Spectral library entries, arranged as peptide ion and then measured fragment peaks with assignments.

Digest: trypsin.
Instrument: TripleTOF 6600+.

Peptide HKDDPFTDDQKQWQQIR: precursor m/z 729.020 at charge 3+
110.070   91 = imm. H
129.101   57
136.080   11
175.117   57 = y1
240.133   21
245.122   15
248.151   33 = b2-H2O
266.159   48 = b2
278.116   11
288.203   15 = y2
341.019   17
355.068   22
357.061   15
416.266   28 = y3
430.094   15
431.087   29
496.213   127 = b4
536.214   26 = b9^2
544.306   15
545.321   18
549.286   15 = y8-NH3^2
615.332   18 = y9^2
664.799   10
711.346   15
712.351   26
723.019   38 = prec-H2O^3
727.074   18
727.379   22
731.393   15
740.337   15 = b6
778.412   15
821.867   15
845.426   109 = y13^2
858.458   117 = y6
952.442   15
956.415   33 = b8
986.549   33
986.552   22 = y7
1005.974   11 = b16^2
1006.456   18
1025.485   18
1058.481   11
1071.435   43 = b9
1114.604   44
1114.615   19 = y8
1190.537   11
1199.490   29 = b10
1229.640   15 = y9
1327.601   26 = b11
1344.672   11 = y10
1438.627   18 = b12-NH3
1690.831   55
1804.866   22 = y14
1919.876   96 = y15
2047.967   15
2047.994   52 = y16
2168.022   48
2185.046   999 = prec
Match probability: 0.99

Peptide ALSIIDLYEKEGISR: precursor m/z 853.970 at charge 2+
129.105   153
185.130   153 = b2
186.090   383
189.085   153
213.162   153
248.112   77
248.154   77
254.153   153 = b3-H2O
343.157   153
357.249   230
358.134   306
367.246   153
535.291   153
541.204   77
541.240   77
543.262   153
549.246   255
555.280   153
561.306   230 = y5
567.312   77
567.373   77
602.256   181
605.313   153 = y10^2
661.858   153 = y11^2
761.316   153
761.916   764 = y13^2
776.427   230
813.884   153
818.444   383 = y7
844.972   306 = prec-H2O^2
847.380   153
929.478   153
975.450   153
981.523   306 = y8
991.437   230
993.444   153
1015.499   153
1016.520   230
1039.485   306
1053.917   153
1088.008   113
1094.573   230 = y9
1102.558   617
1104.553   999
1146.658   230 = b10
1173.069   230
1179.032   153
1209.619   612 = y10
1217.654   383
1221.542   153
1266.588   153
1322.698   689 = y11
1348.691   230
1379.641   65
1435.802   153 = y12
1442.156   153
1460.698   65
1462.722   65
1463.679   65
1472.726   65
1478.704   65
1482.707   70
Match probability: 0.99